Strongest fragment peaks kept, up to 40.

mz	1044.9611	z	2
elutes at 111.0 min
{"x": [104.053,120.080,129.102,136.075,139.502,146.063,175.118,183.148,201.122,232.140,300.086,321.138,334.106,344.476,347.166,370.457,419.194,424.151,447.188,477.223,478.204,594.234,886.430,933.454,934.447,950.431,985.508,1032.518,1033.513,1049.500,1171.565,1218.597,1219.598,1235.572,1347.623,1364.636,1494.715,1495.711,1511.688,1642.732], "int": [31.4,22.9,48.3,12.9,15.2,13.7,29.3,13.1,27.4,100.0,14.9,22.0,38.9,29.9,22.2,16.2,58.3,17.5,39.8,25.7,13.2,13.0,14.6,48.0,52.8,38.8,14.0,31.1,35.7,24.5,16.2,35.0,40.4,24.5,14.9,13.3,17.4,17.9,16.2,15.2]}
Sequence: MSDIMFEW[Oxidation]VTQNIMN[Deamidated]GR
Confidence in the match: leaning, 70%
Other possibilities: MSDIMFEWVTQNIM[Oxidation]N[Deamidated]GR, doubtful, 15%; MSDIM[Oxidation]FEWVTQNIMN[Deamidated]GR, doubtful, 10%
The doubt is over which residue is modified.
Neutral mass: 2087.908 Da
Labelled peaks under the best match: 104.053 -> immonium M | 120.080 -> immonium F | 175.118 -> y1 | 201.122 -> internal-VT | 232.140 -> y2 | 334.106 -> b3 | 347.166 -> y3 | 419.194 -> a4 | 447.188 -> b4 | 478.204 -> y4 | 934.447 -> y8 | 1033.513 -> y9 | 1235.572 -> y10 | 1364.636 -> y11 | 1511.688 -> y12 | 1642.732 -> y13

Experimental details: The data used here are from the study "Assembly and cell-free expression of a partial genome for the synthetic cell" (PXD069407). Experimental condition: material: cell-free expression reaction (PURE system); time: 16 h at 37 °C; extract: tryptic digest. The protease used was trypsin. The instrument used was Q Exactive.